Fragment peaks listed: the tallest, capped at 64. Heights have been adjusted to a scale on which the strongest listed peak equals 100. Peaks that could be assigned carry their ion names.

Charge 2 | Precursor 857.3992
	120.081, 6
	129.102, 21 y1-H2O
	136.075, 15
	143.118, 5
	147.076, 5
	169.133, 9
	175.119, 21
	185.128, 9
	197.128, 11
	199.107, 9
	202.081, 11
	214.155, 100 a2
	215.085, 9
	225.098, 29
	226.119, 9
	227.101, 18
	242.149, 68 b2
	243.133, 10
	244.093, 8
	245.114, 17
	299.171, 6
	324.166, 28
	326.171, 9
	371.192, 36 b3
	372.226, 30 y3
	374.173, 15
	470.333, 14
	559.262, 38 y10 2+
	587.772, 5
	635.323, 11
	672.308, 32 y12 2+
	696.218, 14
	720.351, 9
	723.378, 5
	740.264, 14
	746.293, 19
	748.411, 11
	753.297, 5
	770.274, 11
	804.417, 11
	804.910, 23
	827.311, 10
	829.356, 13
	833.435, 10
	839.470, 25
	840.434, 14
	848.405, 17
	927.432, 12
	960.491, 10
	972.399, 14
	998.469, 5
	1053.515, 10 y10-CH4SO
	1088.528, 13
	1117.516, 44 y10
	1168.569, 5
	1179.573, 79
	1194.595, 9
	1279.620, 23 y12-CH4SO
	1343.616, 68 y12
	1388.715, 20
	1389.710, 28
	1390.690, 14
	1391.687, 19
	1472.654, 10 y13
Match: (+57.02)-ALEPEPGDM(+15.99)LTDPQK 35% or something else 65%

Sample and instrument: Sample conditions: organism: Synechococcus; treatment: cyanophage infection. Enzyme used for proteolysis: trypsin. Spectra were recorded on Q Exactive using HCD fragmentation.